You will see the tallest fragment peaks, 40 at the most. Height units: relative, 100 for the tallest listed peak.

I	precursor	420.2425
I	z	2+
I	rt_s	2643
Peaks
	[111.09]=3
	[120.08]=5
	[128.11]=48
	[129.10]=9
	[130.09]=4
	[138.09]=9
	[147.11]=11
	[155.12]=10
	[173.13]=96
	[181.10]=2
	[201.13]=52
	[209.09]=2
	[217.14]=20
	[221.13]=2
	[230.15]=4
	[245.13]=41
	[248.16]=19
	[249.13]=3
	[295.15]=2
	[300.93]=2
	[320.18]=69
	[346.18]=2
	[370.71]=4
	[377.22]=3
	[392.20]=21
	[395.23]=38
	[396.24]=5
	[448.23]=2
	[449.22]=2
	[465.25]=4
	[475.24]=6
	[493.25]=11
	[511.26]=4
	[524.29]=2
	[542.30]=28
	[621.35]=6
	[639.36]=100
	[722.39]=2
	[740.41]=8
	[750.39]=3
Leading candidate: VTPFFTK
Est. probability: 0.99
PTMs: none; Precursor mass error: +13.8 ppm; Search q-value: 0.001; Protein: Chemotaxis protein (C122C_1396, A0A9Q3SXC0); Species: Leuconostoc gasicomitatum
Identified fragments: 120.08 = imm(F), 129.10 = y1-18, 130.09 = y1-17, 147.11 = y1, 173.13 = a2, 201.13 = b2, 217.14 = internal PF-28, 221.13 = internal FT-28, 230.15 = y2-18, 245.13 = internal PF, 248.16 = y2, 249.13 = internal FT, 295.15 = internal FF, 320.18 = y5^2, 346.18 = internal TPF, 370.71 = y6^2, 377.22 = y3-18, 392.20 = internal PFF, 395.23 = y3, 493.25 = internal TPFF, 524.29 = y4-18, 542.30 = y4, 621.35 = y5-18, 639.36 = y5, 722.39 = y6-18, 740.41 = y6

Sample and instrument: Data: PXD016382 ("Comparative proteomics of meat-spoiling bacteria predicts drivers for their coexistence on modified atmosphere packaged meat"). Conditions of this sample: material: bacterial cells; medium: meat simulation medium; time: exponential growth phase. Proteins were proteolysed with trypsin. Precursors were fragmented using HCD; instrument: Q Exactive HF-X.